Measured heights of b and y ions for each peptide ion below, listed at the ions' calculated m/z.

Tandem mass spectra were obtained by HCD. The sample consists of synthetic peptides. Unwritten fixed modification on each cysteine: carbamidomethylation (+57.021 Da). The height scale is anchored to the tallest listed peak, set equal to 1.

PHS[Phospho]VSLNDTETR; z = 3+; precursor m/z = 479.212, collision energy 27
(621.284 1.000) [y5], (735.327 0.950) [y6], (405.209 0.930) [y3], (506.257 0.900) [y4], (276.167 0.640) [y2], (588.218 0.450) [b5],
(235.119 0.300) [b2], (175.119 0.210) [y1], (701.302 0.200) [b6], (465.689 0.170) [b8(2+)], (516.213 0.130) [b9(2+)], (408.176 0.120) [b7(2+)],
(294.613 0.110) [b5(2+)], (351.155 0.100) [b6(2+)], (402.117 0.090) [b3]

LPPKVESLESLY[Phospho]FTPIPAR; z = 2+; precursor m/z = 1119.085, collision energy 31
(1062.542 1.000) [y18(2+)], (1014.016 0.300) [y17(2+)], (1244.608 0.220) [y10], (343.209 0.200) [y3], (553.346 0.160) [y5], (211.144 0.150) [b2],
(535.360 0.120) [b5], (1573.766 0.110) [y13], (654.393 0.100) [y6], (864.519 0.100) [b8], (1044.491 0.100) [y8], (664.403 0.090) [b6],
(1373.650 0.090) [y11], (751.435 0.080) [b7], (1801.877 0.080) [y15], (993.562 0.070) [b9], (1157.575 0.070) [y9], (1486.734 0.040) [y12],
(436.292 0.030) [b4], (801.462 0.030) [y7], (965.490 0.030) [y16(2+)], (1684.823 0.030) [b14], (1702.809 0.030) [y14], (175.119 0.020) [y1],
(308.197 0.020) [b3], (1193.678 0.020) [b11]

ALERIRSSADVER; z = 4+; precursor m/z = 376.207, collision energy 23
(550.296 1.000) [b10(2+)], (304.162 0.430) [y2], (477.595 0.320) [y12(3+)], (439.901 0.310) [y11(3+)], (492.783 0.280) [b9(2+)], (457.264 0.210) [b8(2+)],
(403.230 0.180) [y3], (175.119 0.100) [y1], (518.257 0.060) [y4], (367.200 0.050) [b10(3+)], (202.119 0.040) [y3(2+)], (185.128 0.020) [b2],
(396.886 0.020) [y10(3+)], (599.831 0.020) [b11(2+)], (259.632 0.010) [y4(2+)], (370.232 0.010) [b6(2+)]

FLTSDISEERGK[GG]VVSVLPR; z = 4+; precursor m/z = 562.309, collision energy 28
(785.439 1.000) [y13(2+)], (571.356 0.630) [y5], (899.495 0.360) [y15(2+)], (261.160 0.320) [b2], (670.425 0.270) [y6], (662.692 0.230) [y17(3+)],
(841.981 0.220) [y14(2+)], (943.010 0.210) [y16(2+)], (741.923 0.180) [y12(2+)], (484.324 0.160) [y4], (677.402 0.140) [y11(2+)], (385.256 0.110) [y3],
(272.172 0.090) [y2], (629.009 0.080) [y16(3+)], (769.493 0.070) [y7], (362.207 0.060) [b3], (612.880 0.050) [y10(2+)], (564.266 0.040) [b5],
(599.999 0.040) [y15(3+)], (175.119 0.030) [y1], (561.656 0.030) [y14(3+)], (700.387 0.030) [y18(3+)], (523.962 0.020) [y13(3+)]

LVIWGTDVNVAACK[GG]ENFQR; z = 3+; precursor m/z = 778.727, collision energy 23
(911.929 1.000) [y15(2+)], (1004.968 0.970) [y16(2+)], (213.160 0.550) [b2], (1061.510 0.440) [y17(2+)], (326.244 0.240) [b3], (883.418 0.150) [y14(2+)],
(1237.574 0.100) [y9], (512.323 0.090) [b4], (832.894 0.070) [y13(2+)], (1166.537 0.070) [y8], (1095.500 0.060) [y7], (725.846 0.050) [y11(2+)],
(775.381 0.050) [y12(2+)], (693.331 0.040) [y5], (175.119 0.030) [y1], (564.289 0.030) [y4], (569.345 0.030) [b5], (583.772 0.030) [y8(2+)],
(619.291 0.030) [y9(2+)], (935.469 0.030) [y6], (1336.643 0.030) [y10], (303.178 0.020) [y2], (450.246 0.020) [y3], (548.254 0.020) [y7(2+)],
(1111.045 0.020) [y18(2+)], (1450.686 0.020) [y11], (998.531 0.010) [b9]

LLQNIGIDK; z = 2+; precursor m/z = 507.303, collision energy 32
(787.431 1.000) [y7], (659.372 0.650) [y6], (432.245 0.640) [y4], (900.515 0.400) [y8], (227.175 0.370) [b2], (262.140 0.350) [y2],
(545.329 0.300) [y5], (147.113 0.120) [y1], (375.224 0.110) [y3], (450.761 0.100) [y8(2+)], (355.234 0.060) [b3], (469.277 0.060) [b4],
(394.219 0.050) [y7(2+)], (582.361 0.020) [b5], (639.382 0.020) [b6]

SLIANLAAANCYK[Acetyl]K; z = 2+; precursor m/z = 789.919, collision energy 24
(967.467 1.000) [y8], (896.429 0.680) [y7], (825.392 0.390) [y6], (1194.594 0.320) [y10], (1265.631 0.280) [y11], (314.207 0.260) [b3],
(754.355 0.250) [y5], (612.372 0.220) [b6], (1080.551 0.220) [y9], (201.123 0.210) [b2], (385.245 0.110) [b4], (499.287 0.110) [b5],
(147.113 0.100) [y1], (640.312 0.090) [y4], (317.218 0.070) [y2], (480.282 0.060) [y3], (683.409 0.060) [b7], (689.861 0.060) [y12(2+)],
(633.319 0.040) [y11(2+)], (1378.715 0.040) [y12], (1099.556 0.020) [b11], (1432.725 0.020) [b13], (939.526 0.010) [b10]

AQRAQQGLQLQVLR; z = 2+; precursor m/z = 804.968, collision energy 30
(175.119 1.000) [y1], (1253.732 0.492) [y11], (926.578 0.461) [y8], (1434.818 0.400) [b13], (356.204 0.385) [b3], (1054.637 0.369) [y9],
(611.836 0.323) [b11(2+)], (200.103 0.292) [b2], (981.522 0.277) [b9], (661.370 0.261) [b12(2+)], (756.473 0.261) [y6], (1094.607 0.261) [b10],
(853.464 0.246) [b8], (1182.695 0.246) [y10], (547.807 0.215) [b10(2+)], (288.203 0.200) [y2], (491.265 0.200) [b9(2+)], (555.300 0.200) [b5],
(515.330 0.185) [y4], (1222.665 0.185) [b11], (387.271 0.169) [y3], (427.241 0.169) [b4], (683.358 0.169) [b6], (628.414 0.154) [y5],
(869.557 0.123) [y7], (705.420 0.108) [y12(2+)], (740.380 0.092) [b7], (769.450 0.031) [y13(2+)]

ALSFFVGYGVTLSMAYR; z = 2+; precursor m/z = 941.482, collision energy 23
(1217.598 1.000) [y11], (997.514 0.640) [y9], (841.424 0.410) [y7], (1316.667 0.320) [y12], (665.366 0.220) [b6], (1160.577 0.220) [y10],
(627.292 0.210) [y5], (940.492 0.180) [y8], (722.387 0.150) [b7], (885.451 0.130) [b8], (566.297 0.120) [b5], (175.119 0.110) [y1],
(1041.540 0.110) [b10], (272.160 0.060) [b3], (338.182 0.060) [y2], (409.219 0.060) [y3], (540.260 0.060) [y4], (740.376 0.060) [y6],
(185.128 0.050) [b2], (419.229 0.050) [b4], (1463.735 0.040) [y13]

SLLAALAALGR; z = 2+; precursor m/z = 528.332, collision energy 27
(742.457 1.000) [y8], (671.420 0.850) [y7], (487.299 0.690) [y5], (201.123 0.630) [b2], (600.383 0.620) [y6], (855.541 0.550) [y9],
(314.207 0.440) [b3], (416.262 0.360) [y4], (385.245 0.200) [b4], (456.282 0.200) [b5], (428.274 0.160) [y9(2+)], (232.140 0.120) [y2],
(345.224 0.120) [y3], (569.366 0.080) [b6], (640.403 0.040) [b7], (175.119 0.030) [y1], (711.440 0.030) [b8], (336.214 0.020) [y7(2+)]

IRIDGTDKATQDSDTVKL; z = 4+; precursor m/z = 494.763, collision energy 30
(657.836 1.000) [b12(2+)], (260.197 0.860) [y2], (575.340 0.780) [y5], (132.102 0.690) [y1], (460.313 0.580) [y4], (536.293 0.580) [b10(2+)],
(485.769 0.380) [b9(2+)], (555.325 0.380) [b5], (662.372 0.310) [y6], (771.400 0.270) [b7], (600.323 0.250) [b11(2+)], (777.399 0.250) [y7],
(359.265 0.200) [y3], (498.303 0.200) [b4], (656.373 0.140) [b6], (758.866 0.140) [b14(2+)], (270.192 0.130) [b2], (899.495 0.090) [b8],
(230.660 0.080) [y4(2+)], (249.655 0.070) [b4(2+)], (603.322 0.070) [y11(2+)], (450.251 0.050) [b8(2+)]

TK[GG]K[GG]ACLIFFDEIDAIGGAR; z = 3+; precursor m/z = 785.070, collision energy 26
(659.347 1.000) [y7], (1016.501 0.750) [y10], (1163.569 0.640) [y11], (1043.567 0.580) [b7], (772.431 0.540) [y8], (1310.638 0.520) [y12],
(791.390 0.500) [b11(2+)], (360.199 0.460) [y4], (595.821 0.400) [b8(2+)], (522.287 0.380) [b7(2+)], (901.474 0.360) [y9], (544.320 0.320) [y6],
(930.483 0.310) [b6], (473.283 0.290) [y5], (669.355 0.290) [b9(2+)], (726.869 0.180) [b10(2+)], (847.932 0.170) [b12(2+)], (465.745 0.160) [b6(2+)],
(940.964 0.150) [b14(2+)], (655.822 0.130) [y12(2+)], (1190.635 0.130) [b8], (344.193 0.120) [b2], (303.178 0.110) [y3], (997.506 0.110) [b15(2+)],
(905.446 0.100) [b13(2+)], (1005.509 0.100) [y17(2+)], (657.368 0.080) [b4], (848.922 0.070) [y15(2+)], (1423.722 0.070) [y13], (175.119 0.060) [y1],
(586.331 0.060) [b3], (817.398 0.050) [b5]

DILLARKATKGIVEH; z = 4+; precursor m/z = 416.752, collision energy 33
(479.296 1.000) [y13(3+)], (156.077 0.670) [y1], (441.602 0.380) [y12(3+)], (554.293 0.210) [y5], (605.357 0.180) [y11(2+)], (229.118 0.160) [b2],
(661.899 0.140) [y12(2+)], (285.119 0.120) [y2], (640.906 0.110) [b12(2+)], (384.188 0.100) [y3], (403.907 0.080) [y11(3+)], (584.364 0.050) [b11(2+)],
(341.698 0.040) [y6(2+)], (342.202 0.030) [b3], (497.272 0.030) [y4], (682.388 0.030) [y6], (392.222 0.020) [y7(2+)], (516.991 0.010) [y14(3+)]